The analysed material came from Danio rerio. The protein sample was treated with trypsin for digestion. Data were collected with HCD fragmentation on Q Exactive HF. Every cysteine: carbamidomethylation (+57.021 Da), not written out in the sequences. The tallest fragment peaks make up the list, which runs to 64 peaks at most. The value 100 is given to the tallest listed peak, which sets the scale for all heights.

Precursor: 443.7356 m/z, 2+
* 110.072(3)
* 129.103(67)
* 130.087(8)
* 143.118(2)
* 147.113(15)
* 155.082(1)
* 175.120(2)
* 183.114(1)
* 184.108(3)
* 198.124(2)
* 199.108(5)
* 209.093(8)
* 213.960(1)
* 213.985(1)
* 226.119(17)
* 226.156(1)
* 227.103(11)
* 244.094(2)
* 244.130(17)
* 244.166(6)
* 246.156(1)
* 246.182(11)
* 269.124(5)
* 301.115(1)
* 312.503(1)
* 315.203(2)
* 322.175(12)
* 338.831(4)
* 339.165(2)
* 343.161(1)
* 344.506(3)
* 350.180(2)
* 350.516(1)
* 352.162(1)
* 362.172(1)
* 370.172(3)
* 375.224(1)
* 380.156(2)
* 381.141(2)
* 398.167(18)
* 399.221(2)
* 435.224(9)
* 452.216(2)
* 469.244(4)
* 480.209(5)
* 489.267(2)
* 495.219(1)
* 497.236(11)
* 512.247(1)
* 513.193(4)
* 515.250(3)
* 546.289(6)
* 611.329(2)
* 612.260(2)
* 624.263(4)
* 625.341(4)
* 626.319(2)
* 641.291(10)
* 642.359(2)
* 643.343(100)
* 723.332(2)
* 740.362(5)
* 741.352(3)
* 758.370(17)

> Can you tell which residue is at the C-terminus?
Lysine, K.

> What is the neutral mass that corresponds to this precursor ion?
Computed: 885.457 Da. Method: (m/z − 1.00728) × 2.

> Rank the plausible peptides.
KDPGNEVK
Posterior probability: 99%

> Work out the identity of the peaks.
y1-H2O (129.103), y1-NH3 (130.087), y1 (147.113), internal PG (155.082), b2-H2O (226.119), b2-NH3 (227.103), internal NE (244.094), b2 (244.130), y2 (246.182), internal PGN (269.124), internal GNE (301.115), y6(2+) (322.175), internal NEV (343.161), b7-NH3(2+) (362.172), y3 (375.224), internal PGNE (398.167), precursor-NH3(2+) (435.224), y4 (489.267), b5-NH3 (495.219), internal PGNEV (497.236), b5 (512.247), y5 (546.289), b6-NH3 (624.263), y6-NH3 (626.319), b6 (641.291), y6 (643.343), b7-NH3 (723.332), b7 (740.362), y7 (758.370)

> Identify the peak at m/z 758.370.
m/z: 758.370 | Ion: y7 | Description: the last 7 residues (DPGNEVK), charge 1+